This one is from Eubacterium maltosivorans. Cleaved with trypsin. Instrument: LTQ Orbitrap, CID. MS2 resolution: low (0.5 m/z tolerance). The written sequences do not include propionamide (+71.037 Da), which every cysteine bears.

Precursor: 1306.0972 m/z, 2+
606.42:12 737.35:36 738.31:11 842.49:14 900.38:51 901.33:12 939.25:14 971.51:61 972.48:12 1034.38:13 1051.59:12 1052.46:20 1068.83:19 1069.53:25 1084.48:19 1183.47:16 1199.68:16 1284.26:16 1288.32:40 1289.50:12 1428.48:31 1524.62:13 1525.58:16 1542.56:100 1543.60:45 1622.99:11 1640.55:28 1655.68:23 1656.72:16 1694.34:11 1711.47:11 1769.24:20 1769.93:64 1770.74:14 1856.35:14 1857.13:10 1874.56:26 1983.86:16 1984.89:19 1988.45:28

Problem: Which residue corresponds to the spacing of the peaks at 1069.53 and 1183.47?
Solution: The interval measures 113.94 and matches asparagine (N), residue mass 114.04.

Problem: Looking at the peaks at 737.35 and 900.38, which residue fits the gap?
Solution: A difference of 163.03 is observed; it matches tyrosine (Y), residue mass 163.06.

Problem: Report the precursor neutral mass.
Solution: A neutral mass of 2610.180 Da follows from (m/z − 1.00728) × 2.

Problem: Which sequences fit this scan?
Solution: YYTAEDVNINTQDIAYMQETTK (firm)

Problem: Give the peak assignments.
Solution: y13 = 1542.56 | y15 = 1769.93 | y8 = 971.51 | y7 = 900.38 | y13 isotope = 1543.60 | y6 = 737.35 | y12 = 1428.48 | b14 = 1640.55 | b16 = 1874.56 | b9 = 1069.53 | y14 = 1655.68 | b9-NH3 = 1052.46 | y17 isotope = 1984.89 | y9 = 1084.48 | y10 = 1199.68 | y14 isotope = 1656.72 | y13-NH3 = 1525.58 | y17 = 1983.86 | b10 = 1183.47 | b7 = 842.49 | y15 isotope = 1770.74 | b8-NH3 = 939.25 | y13-H2O = 1524.62 | y8 isotope = 972.48 | b9-H2O = 1051.59 | y7 isotope = 901.33 | y5 = 606.42 | y6 isotope = 738.31

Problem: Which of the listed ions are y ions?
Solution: y5, y6, y7, y8, y9, y10, y12, y13, y14, y15 and y17.